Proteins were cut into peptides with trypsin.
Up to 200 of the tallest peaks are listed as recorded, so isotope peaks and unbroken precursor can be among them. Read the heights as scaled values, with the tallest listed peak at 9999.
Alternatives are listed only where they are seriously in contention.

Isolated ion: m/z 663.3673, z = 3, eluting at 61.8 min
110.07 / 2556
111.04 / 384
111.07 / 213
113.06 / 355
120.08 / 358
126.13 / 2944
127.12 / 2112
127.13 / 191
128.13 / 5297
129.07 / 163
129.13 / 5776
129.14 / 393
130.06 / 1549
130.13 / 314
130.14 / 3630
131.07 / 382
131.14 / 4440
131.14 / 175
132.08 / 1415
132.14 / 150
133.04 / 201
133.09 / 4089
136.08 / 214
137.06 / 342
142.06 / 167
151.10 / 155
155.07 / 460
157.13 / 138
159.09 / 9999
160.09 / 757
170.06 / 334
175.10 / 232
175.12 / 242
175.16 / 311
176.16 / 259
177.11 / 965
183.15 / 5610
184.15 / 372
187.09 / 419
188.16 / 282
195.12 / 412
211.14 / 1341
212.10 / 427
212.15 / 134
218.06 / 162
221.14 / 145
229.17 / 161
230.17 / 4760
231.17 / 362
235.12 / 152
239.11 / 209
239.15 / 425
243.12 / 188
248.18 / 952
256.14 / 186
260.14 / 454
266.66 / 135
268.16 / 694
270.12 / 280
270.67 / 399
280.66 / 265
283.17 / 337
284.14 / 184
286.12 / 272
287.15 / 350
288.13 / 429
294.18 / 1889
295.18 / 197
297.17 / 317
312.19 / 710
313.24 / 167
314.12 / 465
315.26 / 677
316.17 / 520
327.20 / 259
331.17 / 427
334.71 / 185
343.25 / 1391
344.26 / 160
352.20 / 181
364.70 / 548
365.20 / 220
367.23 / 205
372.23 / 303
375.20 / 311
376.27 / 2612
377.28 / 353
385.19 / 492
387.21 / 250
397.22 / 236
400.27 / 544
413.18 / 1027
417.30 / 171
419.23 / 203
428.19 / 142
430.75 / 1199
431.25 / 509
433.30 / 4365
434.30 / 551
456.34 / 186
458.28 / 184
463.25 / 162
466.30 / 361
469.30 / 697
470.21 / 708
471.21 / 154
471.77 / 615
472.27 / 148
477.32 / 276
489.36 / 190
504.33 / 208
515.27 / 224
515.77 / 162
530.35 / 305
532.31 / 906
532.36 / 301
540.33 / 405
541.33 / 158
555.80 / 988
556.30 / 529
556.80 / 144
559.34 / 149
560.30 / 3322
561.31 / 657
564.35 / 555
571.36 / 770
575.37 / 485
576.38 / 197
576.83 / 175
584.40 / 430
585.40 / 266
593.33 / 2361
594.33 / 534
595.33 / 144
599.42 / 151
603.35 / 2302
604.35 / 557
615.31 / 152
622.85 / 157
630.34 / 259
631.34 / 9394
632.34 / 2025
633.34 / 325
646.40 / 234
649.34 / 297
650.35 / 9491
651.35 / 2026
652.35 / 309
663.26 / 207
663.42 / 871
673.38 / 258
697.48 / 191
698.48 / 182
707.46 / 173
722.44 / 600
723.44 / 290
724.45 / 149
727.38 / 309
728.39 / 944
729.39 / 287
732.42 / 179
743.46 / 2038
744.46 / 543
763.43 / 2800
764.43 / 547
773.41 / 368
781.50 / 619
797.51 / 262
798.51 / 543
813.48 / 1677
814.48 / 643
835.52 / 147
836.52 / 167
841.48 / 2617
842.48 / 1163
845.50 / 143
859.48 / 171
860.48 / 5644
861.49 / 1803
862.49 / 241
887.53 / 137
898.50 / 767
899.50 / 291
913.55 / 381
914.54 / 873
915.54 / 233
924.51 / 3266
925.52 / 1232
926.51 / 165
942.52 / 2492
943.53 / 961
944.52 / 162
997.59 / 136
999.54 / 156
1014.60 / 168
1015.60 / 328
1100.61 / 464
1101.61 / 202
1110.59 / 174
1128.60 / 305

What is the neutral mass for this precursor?
Multiplying (m/z − 1.00728) by 3 gives a neutral mass of 1987.080 Da.

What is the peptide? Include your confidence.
{"[TMT6plex]-IGC[Carbamidomethyl]APITWPIGC[Carbamidomethyl]GK[TMT6plex]": "99%"}

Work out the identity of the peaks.
159.09 immonium W, 650.35 y4, 631.34 b4, 129.13 reporter ion, 860.48 y6, 183.15 int PI-CO, 128.13 reporter ion, 230.17 tag ion, 131.14 reporter ion, 433.30 y2, 130.14 reporter ion, 560.30 b3, 924.51 b7-H2O, 126.13 reporter ion, 763.43 y5, 841.48 b6, 376.27 y1, 942.52 b7, 593.33 y3, 603.35 a4, 127.12 reporter ion, 651.35 y4+i, 632.34 b4+i, 294.18 int PIT-H2O, 861.49 y6+i, 813.48 a6, 343.25 b1, 211.14 int PI, 925.52 b7-H2O+i, 430.75 y6(2+), 842.48 b6+i, 943.53 b7+i, 728.39 b5, 532.31 a3, 914.54 a7, 160.09 immonium W+i, 312.19 int PIT, 268.16 int PIG, 315.26 a1, 561.31 b3+i, 814.48 a6+i, 604.35 a4+i, 434.30 y2+i, 764.43 y5+i, 400.27 b2, 594.33 y3+i, 431.25 y6(2+)+i, 385.19 int TWP, 1100.61 a8, 260.14 int TW-CO, 288.13 int TW, 129.14 reporter ion, 184.15 int PI-CO+i, 231.17 tag ion+i, 377.28 y1+i, 297.17 y3(2+), 130.13 reporter ion, 1128.60 b8, 729.39 b5+i, 270.12 int TW-H2O, 862.49 y6+2i, 397.22 int WPI, 915.54 a7+i, 515.27 y7-NH3(2+), 1101.61 a8+i, 133.04 immonium C(cam), 295.18 int PIT-H2O+i, 127.13 reporter ion, 256.14 int WP-CO, 284.14 int WP, 131.14 reporter ion, 1110.59 b8-H2O, 926.51 b7-H2O+2i, 515.77 y7-NH3(2+)+i, 218.06 int GC[Carbamidomethyl], 344.26 b1+i, 132.14 reporter ion+i, 595.33 y3+2i, 428.19 int PIGC[Carbamidomethyl], 212.15 int PI+i

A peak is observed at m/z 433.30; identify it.
The peak at m/z 433.30 belongs to y2, i.e. the last 2 residues (GK), charge 1+.

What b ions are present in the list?
b1, b2, b3, b4, b5, b6, b7 and b8.

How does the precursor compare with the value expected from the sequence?
The calculated m/z comes out at 663.3669, for an error of +0.6 ppm.

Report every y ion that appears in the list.
y1, y2, y3, y4, y5 and y6.